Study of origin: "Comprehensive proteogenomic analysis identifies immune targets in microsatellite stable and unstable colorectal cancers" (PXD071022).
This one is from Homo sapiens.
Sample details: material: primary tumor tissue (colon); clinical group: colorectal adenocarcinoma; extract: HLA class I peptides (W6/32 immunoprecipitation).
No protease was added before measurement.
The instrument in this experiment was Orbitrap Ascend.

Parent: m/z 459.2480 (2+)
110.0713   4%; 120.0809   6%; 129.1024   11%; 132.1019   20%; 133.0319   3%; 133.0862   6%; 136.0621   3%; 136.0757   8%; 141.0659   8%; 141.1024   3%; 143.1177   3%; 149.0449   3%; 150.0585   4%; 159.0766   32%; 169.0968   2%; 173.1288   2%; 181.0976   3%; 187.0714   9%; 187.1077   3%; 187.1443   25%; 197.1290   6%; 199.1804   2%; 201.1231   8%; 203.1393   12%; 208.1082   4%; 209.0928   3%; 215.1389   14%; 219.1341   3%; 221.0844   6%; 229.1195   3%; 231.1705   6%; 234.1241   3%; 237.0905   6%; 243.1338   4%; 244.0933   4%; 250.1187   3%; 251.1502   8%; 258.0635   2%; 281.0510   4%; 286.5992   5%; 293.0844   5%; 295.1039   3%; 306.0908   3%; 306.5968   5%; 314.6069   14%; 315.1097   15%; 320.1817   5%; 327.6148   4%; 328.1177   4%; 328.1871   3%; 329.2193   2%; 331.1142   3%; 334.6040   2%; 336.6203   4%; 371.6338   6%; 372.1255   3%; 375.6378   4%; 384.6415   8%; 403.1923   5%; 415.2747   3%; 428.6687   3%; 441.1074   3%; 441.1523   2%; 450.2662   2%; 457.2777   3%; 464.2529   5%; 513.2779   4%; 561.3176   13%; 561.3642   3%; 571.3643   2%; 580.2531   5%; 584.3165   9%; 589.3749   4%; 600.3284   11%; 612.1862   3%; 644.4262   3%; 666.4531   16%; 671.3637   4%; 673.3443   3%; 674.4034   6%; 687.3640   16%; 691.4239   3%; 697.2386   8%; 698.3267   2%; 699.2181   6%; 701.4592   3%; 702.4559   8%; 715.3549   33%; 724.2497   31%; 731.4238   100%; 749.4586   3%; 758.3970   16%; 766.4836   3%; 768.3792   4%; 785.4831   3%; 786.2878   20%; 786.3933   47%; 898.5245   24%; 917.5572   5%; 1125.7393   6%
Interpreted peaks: 132.1019 (y1 +L) | 203.1393 (y2 +A) | 561.3176 (y5 +RAM) | 674.4034 (y6 +I) | 731.4238 (y7 +G) | 187.0714 (b2 +DA) | 244.0933 (b3 +G) | 513.2779 (b5 +IR) | 584.3165 (b6 +A) | 715.3549 (b7 +M) | 786.3933 (b8 +A) | 698.3267 (b7-NH3) | 768.3792 (b8-H2O) | 159.0766 (a2) | 687.3640 (a7) | 758.3970 (a8)
Proposed sequence: DAGIRAMAL (confident, 99%)
Formula: C38H68N12O12S
Explained intensity: 40%
Cleavages seen: 7 of 8
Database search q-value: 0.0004
Protein's organism: Homo sapiens
Order taken from the database: D1-A2